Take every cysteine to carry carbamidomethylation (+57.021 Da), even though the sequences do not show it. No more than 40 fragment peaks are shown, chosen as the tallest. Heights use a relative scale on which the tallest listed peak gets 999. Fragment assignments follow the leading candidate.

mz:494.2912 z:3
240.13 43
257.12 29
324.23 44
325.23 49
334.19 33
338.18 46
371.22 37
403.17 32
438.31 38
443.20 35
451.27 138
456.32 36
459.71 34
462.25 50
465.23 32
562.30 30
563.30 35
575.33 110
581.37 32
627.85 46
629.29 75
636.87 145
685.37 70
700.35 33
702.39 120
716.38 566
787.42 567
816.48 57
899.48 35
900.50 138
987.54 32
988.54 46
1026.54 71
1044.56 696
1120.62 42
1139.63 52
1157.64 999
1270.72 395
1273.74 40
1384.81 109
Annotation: [(324.23, "b3"), (338.18, "y2"), (451.27, "y3"), (562.30, "y4-NH3"), (716.38, "y5"), (787.42, "y6"), (900.50, "y7"), (987.54, "y8"), (1026.54, "y9-H2O"), (1044.56, "y9"), (1139.63, "y10-H2O"), (1157.64, "y10"), (1270.72, "y11")]
Candidate sequences:
* PILLGSLAHQIYR (very strong)
Modified residues: none
Formula: C69H113N19O17
Monoisotopic mass: 1479.8562 Da
Mass error: -3.0 ppm
Explained intensity: 72%
Cleavages seen: 9 of 12
Protein match: 3-hydroxyisobutyrate dehydrogenase, mitochondrial (Hibadh, Q99L13)
Species: Mus musculus
Peptide ends: one end was not made by the enzyme

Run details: Organism of origin: Mus musculus. Conditions of this sample: treatment: proximity-dependent biotinylation of Lima1 interactors; extract: anti-biotin antibody enrichment of biotinylated peptides. Proteins were subjected to digestion with trypsin. Tandem mass spectra were obtained on timsTOF Pro. Fragment peaks have been charge-reduced to 1+ wherever their charge could be determined.